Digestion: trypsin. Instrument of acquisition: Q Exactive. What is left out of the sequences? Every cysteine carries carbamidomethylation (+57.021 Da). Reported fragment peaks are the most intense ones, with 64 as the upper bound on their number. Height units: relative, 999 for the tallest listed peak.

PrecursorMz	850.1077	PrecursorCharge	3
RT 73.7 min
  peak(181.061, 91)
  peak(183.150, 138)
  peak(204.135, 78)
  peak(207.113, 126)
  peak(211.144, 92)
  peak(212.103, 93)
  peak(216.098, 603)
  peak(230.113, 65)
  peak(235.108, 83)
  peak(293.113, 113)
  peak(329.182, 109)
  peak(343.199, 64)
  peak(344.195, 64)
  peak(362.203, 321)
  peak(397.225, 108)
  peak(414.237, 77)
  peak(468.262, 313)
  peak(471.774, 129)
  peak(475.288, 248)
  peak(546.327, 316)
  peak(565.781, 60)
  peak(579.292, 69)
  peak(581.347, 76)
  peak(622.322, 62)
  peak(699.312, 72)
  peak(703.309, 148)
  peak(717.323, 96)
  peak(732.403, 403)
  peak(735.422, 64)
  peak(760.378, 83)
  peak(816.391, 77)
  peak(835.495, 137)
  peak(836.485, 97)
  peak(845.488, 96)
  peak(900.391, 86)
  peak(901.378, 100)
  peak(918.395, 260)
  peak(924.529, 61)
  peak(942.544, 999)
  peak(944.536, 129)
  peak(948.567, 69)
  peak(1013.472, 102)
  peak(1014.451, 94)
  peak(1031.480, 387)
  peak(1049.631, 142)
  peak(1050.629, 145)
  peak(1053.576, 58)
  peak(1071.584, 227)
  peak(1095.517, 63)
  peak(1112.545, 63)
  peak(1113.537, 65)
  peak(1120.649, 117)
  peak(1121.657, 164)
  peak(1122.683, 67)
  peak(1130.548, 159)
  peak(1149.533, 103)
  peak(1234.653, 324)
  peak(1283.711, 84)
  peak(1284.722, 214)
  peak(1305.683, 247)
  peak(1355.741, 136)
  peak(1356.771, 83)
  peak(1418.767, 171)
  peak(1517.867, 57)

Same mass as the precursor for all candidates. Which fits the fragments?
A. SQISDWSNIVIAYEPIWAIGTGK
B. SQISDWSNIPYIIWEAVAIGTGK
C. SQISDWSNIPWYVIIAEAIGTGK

SQISDWSNIVIAYEPIWAIGTGK, candidate A.

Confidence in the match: 0.99
Annotation: 204.135 (y2), 362.203 (y4), 475.288 (y5), 546.327 (y6), 732.403 (y7), 845.488 (y8), 942.544 (y9), 471.774 (y9 2+), 1071.584 (y10), 1234.653 (y11), 1305.683 (y12), 1418.767 (y13), 216.098 (b2), 329.182 (b3), 717.323 (b6), 918.395 (b8), 1031.480 (b9), 1130.548 (b10), 344.195 (y4-H2O), 924.529 (y9-H2O), 1053.576 (y10-H2O), 699.312 (b6-H2O), 900.391 (b8-H2O), 1013.472 (b9-H2O), 1014.451 (b9-NH3), 1112.545 (b10-H2O), 183.150 (PI-CO internal), 207.113 (AY-CO internal), 211.144 (PI internal), 235.108 (AY internal), 293.113 (YE internal), 343.199 (AIGT internal), 397.225 (PIW internal), 414.237 (SNIV internal), 468.262 (PIWA internal), 581.347 (PIWAI internal)